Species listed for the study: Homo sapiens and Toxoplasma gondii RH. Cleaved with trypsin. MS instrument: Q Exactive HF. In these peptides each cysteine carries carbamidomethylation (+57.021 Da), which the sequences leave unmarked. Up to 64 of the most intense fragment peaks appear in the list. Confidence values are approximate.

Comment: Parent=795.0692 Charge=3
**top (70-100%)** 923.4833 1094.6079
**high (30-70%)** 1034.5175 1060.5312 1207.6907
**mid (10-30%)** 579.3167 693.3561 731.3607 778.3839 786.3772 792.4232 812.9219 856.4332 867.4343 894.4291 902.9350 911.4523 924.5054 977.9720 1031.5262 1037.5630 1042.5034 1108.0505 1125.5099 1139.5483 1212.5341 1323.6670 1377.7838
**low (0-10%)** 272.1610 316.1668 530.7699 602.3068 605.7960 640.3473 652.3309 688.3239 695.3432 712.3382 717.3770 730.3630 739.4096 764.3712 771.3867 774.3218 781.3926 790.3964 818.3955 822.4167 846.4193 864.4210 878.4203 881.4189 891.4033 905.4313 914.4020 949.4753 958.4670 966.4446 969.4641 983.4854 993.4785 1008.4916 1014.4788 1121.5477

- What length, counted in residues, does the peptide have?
  The peptide is 21 residues long.

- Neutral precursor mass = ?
  By the relation M = (m/z − 1.00728) × 3, M is 2382.186 Da.

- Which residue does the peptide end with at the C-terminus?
  K, lysine.

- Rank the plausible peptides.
  APFIDQSHSLNIHMVNPTYAK
Certainty: firm

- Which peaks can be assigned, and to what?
  y5 (579.3167) | y6 (693.3561) | y7 (792.4232) | y8 (923.4833) | y9 (1060.5312) | y9^2 (530.7699) | y14^2 (812.9219) | y15^2 (856.4332) | y17^2 (977.9720) | y18^2 (1034.5175) | y19^2 (1108.0505) | y20^3 (771.3867) | b3 (316.1668) | b11^2 (605.7960) | b12 (1323.6670) | b16^2 (902.9350) | y9-H2O (1042.5034) | y16-H2O^2 (911.4523) | y17-NH3^2 (969.4641) | b8-H2O (878.4203) | b9-NH3 (966.4446) | b16-NH3^2 (894.4291) | b18-NH3^2 (993.4785)